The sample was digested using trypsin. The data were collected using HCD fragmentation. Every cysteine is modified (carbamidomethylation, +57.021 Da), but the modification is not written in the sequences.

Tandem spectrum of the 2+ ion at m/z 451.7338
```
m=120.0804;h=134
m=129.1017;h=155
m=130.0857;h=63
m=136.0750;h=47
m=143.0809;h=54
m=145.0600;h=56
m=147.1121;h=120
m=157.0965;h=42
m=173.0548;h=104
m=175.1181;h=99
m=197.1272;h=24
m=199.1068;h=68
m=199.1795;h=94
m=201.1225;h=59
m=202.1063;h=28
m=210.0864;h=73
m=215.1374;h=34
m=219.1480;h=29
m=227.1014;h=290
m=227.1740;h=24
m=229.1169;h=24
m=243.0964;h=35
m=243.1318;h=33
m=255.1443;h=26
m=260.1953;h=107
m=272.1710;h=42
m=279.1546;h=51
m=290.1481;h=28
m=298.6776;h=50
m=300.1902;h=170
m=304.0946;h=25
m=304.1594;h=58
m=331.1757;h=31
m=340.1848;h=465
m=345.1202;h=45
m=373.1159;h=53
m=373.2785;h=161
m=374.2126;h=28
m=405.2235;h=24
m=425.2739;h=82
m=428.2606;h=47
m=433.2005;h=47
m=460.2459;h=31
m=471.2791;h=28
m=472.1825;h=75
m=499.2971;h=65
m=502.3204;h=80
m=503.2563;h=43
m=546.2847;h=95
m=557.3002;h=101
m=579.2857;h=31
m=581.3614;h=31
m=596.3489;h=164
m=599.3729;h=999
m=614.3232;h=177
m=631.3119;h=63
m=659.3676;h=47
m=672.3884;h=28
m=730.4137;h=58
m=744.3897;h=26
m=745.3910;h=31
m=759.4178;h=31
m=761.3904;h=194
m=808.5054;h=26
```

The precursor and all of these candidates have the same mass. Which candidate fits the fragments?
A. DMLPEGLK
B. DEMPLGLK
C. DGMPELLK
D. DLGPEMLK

Answer: C
The number of matched b and y ions is 2 for A, 2 for B, 9 for C and 3 for D.

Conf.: firm, 99%
Explained peaks: y1-H2O+ 129.10 | y1-NH3+ 130.09 | a2+ 145.06 | y1+ 147.11 | b2+ 173.05 | y2+ 260.20 | y5++ 300.19 | b3+ 304.09 | int PEL 340.18 | y3+ 373.28 | y4+ 502.32 | y5-H2O+ 581.36 | y5+ 599.37 | y6+ 730.41